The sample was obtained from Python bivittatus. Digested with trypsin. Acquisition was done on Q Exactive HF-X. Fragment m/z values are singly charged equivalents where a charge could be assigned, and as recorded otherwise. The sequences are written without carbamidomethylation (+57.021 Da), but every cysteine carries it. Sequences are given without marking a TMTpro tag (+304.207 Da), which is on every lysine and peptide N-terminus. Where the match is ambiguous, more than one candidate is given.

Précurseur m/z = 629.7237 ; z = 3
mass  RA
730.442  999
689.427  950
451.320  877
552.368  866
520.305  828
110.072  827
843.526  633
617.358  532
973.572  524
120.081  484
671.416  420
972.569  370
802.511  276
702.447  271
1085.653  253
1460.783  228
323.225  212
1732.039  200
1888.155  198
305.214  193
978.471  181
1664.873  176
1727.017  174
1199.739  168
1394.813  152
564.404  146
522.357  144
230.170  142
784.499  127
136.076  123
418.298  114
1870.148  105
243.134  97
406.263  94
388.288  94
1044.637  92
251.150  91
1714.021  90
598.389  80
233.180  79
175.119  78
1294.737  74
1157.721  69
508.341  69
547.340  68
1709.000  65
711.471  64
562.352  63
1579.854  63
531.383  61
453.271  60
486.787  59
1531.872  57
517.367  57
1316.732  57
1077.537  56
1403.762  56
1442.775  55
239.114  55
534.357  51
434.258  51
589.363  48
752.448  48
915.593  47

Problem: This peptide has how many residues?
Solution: 11 residues long.

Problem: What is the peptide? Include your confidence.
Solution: TNPLLEILHTK
Conf.: very high

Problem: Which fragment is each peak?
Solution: 110.072 -> Imm-H | 239.114 -> internal HT | 243.134 -> internal LE | 251.150 -> internal LH | 305.214 -> tag ion | 406.263 -> b1 | 451.320 -> y1 | 453.271 -> internal PLLE | 520.305 -> b2 | 534.357 -> y2-H2O | 552.368 -> y2 | 589.363 -> a3 | 617.358 -> b3 | 671.416 -> y3-H2O | 689.427 -> y3 | 702.447 -> a4 | 730.442 -> b4 | 784.499 -> y4-H2O | 802.511 -> y4 | 843.526 -> b5 | 915.593 -> y5 | 972.569 -> b6 | 1044.637 -> y6 | 1085.653 -> b7 | 1157.721 -> y7

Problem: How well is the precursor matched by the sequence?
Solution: Calculated m/z: 629.7235; error: +0.3 ppm.

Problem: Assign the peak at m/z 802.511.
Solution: Peak at m/z 802.511, assigned y4: the last 4 residues (LHTK), charge 1+.

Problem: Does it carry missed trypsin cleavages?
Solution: Count: 0.

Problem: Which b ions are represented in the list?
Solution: b1, b2, b3, b4, b5, b6 and b7.